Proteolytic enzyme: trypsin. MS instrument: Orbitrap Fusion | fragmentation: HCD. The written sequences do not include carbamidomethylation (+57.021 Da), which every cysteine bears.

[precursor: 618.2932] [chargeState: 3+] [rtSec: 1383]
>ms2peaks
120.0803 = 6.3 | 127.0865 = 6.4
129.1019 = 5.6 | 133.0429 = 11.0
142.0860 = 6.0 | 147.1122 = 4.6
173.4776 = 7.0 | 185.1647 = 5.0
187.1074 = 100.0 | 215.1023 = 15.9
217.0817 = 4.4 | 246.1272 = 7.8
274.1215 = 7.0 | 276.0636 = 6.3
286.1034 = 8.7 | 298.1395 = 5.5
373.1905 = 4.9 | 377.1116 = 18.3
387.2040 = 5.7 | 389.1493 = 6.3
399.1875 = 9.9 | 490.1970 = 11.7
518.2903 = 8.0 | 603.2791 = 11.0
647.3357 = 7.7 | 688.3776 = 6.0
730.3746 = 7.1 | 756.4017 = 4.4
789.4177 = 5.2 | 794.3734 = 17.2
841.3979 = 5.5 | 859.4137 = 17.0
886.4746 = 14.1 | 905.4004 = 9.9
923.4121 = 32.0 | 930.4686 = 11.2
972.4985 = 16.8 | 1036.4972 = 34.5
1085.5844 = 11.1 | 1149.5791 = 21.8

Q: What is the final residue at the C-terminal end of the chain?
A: Lysine (K)

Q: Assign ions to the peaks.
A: 187.1074 = a2+, 1036.4972 = y7+, 923.4121 = y6+, 1149.5791 = y8+, 377.1116 = internal TDC, 794.3734 = y5+, 859.4137 = y6-CH4SO+, 972.4985 = y7-CH4SO+, 215.1023 = b2+, 490.1970 = internal TDCL, 1085.5844 = y8-CH4SO+, 133.0429 = immonium C(cam), 905.4004 = y6-H2O+, 518.2903 = y3+, 246.1272 = internal CL-CO, 647.3357 = y4+, 730.3746 = y5-CH4SO+, 274.1215 = internal CL, 389.1493 = internal DCL, 276.0636 = internal DC, 387.2040 = internal CLL, 129.1019 = y1-H2O+, 298.1395 = b3-H2O+, 147.1122 = y1+, 217.0817 = internal TD

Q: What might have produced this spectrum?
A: DVTDCLLIEM[Oxidation]EK[GG]EK
Probability correct: 99%
Close rivals: none found

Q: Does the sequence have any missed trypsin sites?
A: There are none.

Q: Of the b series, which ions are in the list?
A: b2.